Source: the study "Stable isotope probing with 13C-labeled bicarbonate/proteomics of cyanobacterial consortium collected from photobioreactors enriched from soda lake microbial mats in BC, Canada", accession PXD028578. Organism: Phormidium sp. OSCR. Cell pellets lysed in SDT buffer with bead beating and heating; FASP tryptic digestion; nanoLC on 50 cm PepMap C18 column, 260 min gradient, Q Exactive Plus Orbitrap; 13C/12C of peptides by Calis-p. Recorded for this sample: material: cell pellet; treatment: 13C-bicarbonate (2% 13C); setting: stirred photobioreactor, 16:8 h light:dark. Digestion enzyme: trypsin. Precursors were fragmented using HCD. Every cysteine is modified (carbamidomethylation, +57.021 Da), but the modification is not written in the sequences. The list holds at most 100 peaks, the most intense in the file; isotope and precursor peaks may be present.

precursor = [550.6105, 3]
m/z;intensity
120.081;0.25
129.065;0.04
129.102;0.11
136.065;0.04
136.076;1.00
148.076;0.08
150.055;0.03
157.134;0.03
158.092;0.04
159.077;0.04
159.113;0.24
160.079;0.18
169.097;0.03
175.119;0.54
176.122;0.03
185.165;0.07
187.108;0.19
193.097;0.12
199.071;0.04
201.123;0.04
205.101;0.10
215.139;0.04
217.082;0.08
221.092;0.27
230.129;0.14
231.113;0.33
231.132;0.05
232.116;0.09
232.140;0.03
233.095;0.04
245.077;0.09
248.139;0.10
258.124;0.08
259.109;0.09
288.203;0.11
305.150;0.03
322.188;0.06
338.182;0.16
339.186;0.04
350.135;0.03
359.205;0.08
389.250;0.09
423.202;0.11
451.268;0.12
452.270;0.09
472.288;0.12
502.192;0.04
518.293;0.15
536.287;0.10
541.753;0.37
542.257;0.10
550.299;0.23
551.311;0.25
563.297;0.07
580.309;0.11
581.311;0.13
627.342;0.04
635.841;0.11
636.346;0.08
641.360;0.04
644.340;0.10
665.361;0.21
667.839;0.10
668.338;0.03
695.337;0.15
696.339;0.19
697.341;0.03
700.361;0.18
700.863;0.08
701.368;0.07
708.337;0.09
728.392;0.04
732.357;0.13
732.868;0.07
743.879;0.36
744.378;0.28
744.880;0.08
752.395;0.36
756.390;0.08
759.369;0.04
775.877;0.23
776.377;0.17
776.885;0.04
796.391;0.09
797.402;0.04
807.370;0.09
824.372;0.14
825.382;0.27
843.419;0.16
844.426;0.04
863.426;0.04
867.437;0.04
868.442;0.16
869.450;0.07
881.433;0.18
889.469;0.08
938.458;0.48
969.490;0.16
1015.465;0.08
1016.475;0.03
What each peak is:
ion	m/z
y1 +R	175.119
y6	708.337
y11²⁺	667.839
y12²⁺ +E	732.357
y13²⁺ +S	775.877
b2 +VS	187.108
y1-NH3	158.092
y6-CH4SO	644.340
y11-CH4SO²⁺	635.841
y12-CH4SO²⁺	700.361
y13-CH4SO²⁺	743.879
b2-H2O	169.097
a2	159.113
y1+i	176.122
y11-CH4SO²⁺+i	636.346
y11²⁺+i	668.338
y12-CH4SO²⁺+i	700.863
y12-CH4SO²⁺+2i	701.368
y13-CH4SO²⁺+i	744.378
y13-CH4SO²⁺+2i	744.880
y13²⁺+i	776.377
y13²⁺+2i	776.885
Potential peptides:
* VSEIRLEN[Deamidated]GEISM[Oxidation]R, confident
Mods: deamidation on N8 and oxidation on M13
Formula: C67H116N20O26S
Theoretical neutral mass: 1648.8090 Da
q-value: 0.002
Neutral mass: 1648.810 Da
Order not fixed by the main ion series: I4-N8, G9-M13